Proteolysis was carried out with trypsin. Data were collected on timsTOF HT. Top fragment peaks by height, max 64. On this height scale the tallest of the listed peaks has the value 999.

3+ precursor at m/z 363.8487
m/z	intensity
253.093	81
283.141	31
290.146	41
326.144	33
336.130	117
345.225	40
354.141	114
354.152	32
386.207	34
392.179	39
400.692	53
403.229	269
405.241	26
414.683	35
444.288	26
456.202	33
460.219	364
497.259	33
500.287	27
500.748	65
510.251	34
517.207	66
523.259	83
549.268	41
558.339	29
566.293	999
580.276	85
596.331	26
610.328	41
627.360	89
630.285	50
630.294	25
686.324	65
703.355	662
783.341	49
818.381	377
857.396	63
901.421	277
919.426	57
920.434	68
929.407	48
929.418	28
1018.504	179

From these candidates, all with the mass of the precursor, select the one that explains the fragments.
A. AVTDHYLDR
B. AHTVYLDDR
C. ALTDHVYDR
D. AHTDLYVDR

A, that is, AVTDHYLDR. Matched b and y ion counts: 8 for A, 2 for B, 2 for C and 2 for D.

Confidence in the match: 99%
Ion assignments: 290.146 is y2; 403.229 is y3; 566.293 is y4; 703.355 is y5; 818.381 is y6; 919.426 is y7; 460.219 is y7++; 1018.504 is y8; 386.207 is y3-NH3; 549.268 is y4-NH3; 686.324 is y5-NH3; 400.692 is y6-H2O++; 901.421 is y7-H2O; 500.748 is y8-H2O++; 253.093 is internal DH; 336.130 is internal TDH-H2O; 354.141 is internal TDH; 392.179 is internal YLD; 517.207 is internal TDHY